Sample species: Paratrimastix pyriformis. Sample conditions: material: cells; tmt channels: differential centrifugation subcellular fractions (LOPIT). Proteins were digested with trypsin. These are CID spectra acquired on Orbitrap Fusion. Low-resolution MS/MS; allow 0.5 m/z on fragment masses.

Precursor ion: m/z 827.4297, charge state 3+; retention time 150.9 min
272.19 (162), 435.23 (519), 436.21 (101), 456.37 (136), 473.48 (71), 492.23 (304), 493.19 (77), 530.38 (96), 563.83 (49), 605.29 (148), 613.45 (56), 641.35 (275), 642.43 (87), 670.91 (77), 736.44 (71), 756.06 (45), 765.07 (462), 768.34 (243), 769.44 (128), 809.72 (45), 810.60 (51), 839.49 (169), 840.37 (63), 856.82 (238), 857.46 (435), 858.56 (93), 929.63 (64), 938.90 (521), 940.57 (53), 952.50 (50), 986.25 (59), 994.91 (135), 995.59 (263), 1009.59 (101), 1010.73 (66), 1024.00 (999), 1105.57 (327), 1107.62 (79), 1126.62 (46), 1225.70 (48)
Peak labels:
- y2 +PR, 272.19
- y3 +Y, 435.23
- y4 +G, 492.23
- y5 +L, 605.29
- y6 +Y, 768.34
- y7 +A, 839.49
- y8 +L, 952.50
- y9 +G, 1009.59
- b2 +(tmt)-LI, 456.37
- b5 +GGA, 641.35
- b8 +PDS, 940.57
- b10 +GE, 1126.62
- b10^2+, 563.83
- b11 +V, 1225.70
- b12^2+ +D, 670.91
- b13^2+ +M, 736.44
- b14^2+ +G, 765.07
- b16^2+ +LA, 856.82
- b17^2+ +Y, 938.90
- b18^2+ +L, 994.91
- b19^2+ +G, 1024.00
- b14-H2O^2+, 756.06
- b17-H2O^2+, 929.63
- b18-H2O^2+, 986.25
- y3 13C, 436.21
- y4 13C, 493.19
- b5 13C, 642.43
- y6 13C, 769.44
- y7 13C, 840.37
- y9 13C, 1010.73
Top hit: (tmt)-LIGGAPDSGEVDMGLAYLGYPR
Assignment confidence: firm
Elemental formula: C108[13C]4H175N26[15N]O34S | Calculated monoisotopic mass: 2479.2620 Da | Error: +2.1 ppm | Matched intensity: 78% | Bonds covered: 14 of 21 | Species: Paratrimastix pyriformis | Order not fixed by the main ion series: L1-I2, G3-A5, P6-S8, G9-E10, P21-R22